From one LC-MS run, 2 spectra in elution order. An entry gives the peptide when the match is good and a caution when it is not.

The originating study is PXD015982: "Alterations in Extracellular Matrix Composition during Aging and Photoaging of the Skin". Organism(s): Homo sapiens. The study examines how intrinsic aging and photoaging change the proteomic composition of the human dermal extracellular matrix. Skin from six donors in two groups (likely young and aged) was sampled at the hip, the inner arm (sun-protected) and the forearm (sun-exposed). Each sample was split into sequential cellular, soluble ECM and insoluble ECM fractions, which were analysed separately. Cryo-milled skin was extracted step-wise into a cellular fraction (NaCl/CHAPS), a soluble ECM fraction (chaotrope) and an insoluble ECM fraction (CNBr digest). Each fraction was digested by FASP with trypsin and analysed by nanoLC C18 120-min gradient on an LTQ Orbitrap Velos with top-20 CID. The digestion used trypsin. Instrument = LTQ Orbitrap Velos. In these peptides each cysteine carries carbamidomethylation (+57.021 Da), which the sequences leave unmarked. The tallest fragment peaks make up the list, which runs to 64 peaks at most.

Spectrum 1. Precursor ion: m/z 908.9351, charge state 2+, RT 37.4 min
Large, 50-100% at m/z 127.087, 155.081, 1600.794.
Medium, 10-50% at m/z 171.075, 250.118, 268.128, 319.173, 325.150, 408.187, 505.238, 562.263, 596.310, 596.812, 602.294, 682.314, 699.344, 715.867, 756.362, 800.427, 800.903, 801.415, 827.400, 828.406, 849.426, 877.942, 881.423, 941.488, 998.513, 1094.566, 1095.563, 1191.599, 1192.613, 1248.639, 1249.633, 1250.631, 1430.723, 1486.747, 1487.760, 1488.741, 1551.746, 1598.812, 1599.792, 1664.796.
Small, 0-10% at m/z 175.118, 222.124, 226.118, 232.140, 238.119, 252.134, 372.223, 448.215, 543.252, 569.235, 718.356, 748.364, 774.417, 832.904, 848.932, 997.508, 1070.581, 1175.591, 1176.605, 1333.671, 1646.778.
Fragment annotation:
  127.087 a2
  155.081 b2
  756.362 y8
  699.344 y7
  827.400 y9
  1191.599 y13
  319.173 y3
  505.238 y5
  250.118 b3-H2O
  268.128 b3
  1094.566 y12
  1248.639 y14
  602.294 y6
  682.314 y7-NH3
  325.150 b4
  596.310 y13 2+
  562.263 b7-CH4SO
  226.118 internal AGP
  997.508 y11
  252.134 internal GPP
  448.215 y4
  569.235 b6
  232.140 y2
  175.118 y1
Candidate: GPP(ox)GPM(ox)GPPGLAGPPGESGR 55%; GPP(ox)GP(ox)MGPPGLAGPPGESGR 10%; GP(ox)PGPM(ox)GPPGLAGPPGESGR 5%; other 30%
These differ only in where the modification sits.

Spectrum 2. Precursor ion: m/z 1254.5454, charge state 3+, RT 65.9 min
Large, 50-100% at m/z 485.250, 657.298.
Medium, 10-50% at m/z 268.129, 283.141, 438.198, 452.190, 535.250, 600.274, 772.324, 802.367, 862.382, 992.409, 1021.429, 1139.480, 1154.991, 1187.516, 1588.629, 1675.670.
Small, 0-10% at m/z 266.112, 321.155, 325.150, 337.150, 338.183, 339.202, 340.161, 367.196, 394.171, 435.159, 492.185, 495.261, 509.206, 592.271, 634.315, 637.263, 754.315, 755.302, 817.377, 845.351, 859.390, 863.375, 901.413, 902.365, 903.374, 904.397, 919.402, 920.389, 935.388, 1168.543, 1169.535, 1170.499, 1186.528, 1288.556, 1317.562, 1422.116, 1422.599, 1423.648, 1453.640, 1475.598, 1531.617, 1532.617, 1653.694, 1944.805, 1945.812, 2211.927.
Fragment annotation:
  657.298 y5
  485.250 y3
  1139.480 y9
  772.324 y6
  535.250 internal PP(ox)GPP(ox)G
  992.409 y8
  1675.670 y15
  268.129 internal GPP(ox)
  1021.429 y19 2+
  283.141 internal QGP
  1154.991 y22 2+
  452.190 internal P(ox)QGH(ox)
  1588.629 y14
  862.382 b9
  438.198 internal P(ox)GPP(ox)G
  600.274 y4
  919.402 b10
  1945.812 y18 isotope
  509.206 b5
  1186.528 b13
  1288.556 y25 2+
  845.351 b9-NH3
  1453.640 b16
  325.150 internal GPP(ox)G
  338.183 y2
  902.365 b10-NH3
  321.155 y2-NH3
  1944.805 y18
  367.196 internal PP(ox)GV
  492.185 b5-NH3
  1532.617 y13 isotope
  754.315 y6-H2O
  755.302 y6-NH3
  2211.927 y21
  637.263 b6
  1422.116 y28 2+
  1531.617 y13
  935.388 y7
Candidate: GP(ox)QGH(ox)QGPAGPP(ox)GPP(ox)GPP(ox)GPP(ox)GVSGGGYDFGYDGDFYR 25%; other 75%